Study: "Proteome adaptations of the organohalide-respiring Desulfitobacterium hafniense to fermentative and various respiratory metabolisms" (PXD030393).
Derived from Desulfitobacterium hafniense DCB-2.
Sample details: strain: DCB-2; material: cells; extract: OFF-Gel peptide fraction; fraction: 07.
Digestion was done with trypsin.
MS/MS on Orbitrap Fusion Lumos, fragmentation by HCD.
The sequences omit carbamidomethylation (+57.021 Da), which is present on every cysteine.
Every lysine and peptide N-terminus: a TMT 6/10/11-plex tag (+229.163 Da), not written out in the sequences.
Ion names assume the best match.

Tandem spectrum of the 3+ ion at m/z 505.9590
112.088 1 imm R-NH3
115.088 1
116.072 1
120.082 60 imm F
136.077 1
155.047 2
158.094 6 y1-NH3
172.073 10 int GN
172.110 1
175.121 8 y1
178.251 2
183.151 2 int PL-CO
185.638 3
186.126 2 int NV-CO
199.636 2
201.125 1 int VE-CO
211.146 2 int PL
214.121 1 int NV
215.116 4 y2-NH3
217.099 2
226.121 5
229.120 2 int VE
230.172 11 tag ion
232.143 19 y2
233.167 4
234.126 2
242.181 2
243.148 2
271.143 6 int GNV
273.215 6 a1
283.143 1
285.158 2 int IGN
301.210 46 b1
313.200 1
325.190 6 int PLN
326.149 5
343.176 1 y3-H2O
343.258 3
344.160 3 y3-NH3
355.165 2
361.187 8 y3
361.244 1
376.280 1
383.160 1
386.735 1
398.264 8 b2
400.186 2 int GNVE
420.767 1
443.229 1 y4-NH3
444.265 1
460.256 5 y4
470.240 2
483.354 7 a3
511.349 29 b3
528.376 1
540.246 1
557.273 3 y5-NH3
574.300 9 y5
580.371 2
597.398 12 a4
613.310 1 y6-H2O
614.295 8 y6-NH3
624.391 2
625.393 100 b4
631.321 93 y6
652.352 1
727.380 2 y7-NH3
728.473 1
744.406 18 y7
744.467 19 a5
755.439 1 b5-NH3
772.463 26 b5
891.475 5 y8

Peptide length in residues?
12 residues in total.

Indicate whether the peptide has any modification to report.
No, nothing to report.

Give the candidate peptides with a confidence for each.
APLNFIGNVEGR
Probability: 99%
Runners-up: none found

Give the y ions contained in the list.
y1, y2, y3, y4, y5, y6, y7 and y8.

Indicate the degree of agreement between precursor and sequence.
Since the calculated m/z is 505.9542, the error works out to +9.5 ppm.

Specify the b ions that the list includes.
b1, b2, b3, b4 and b5.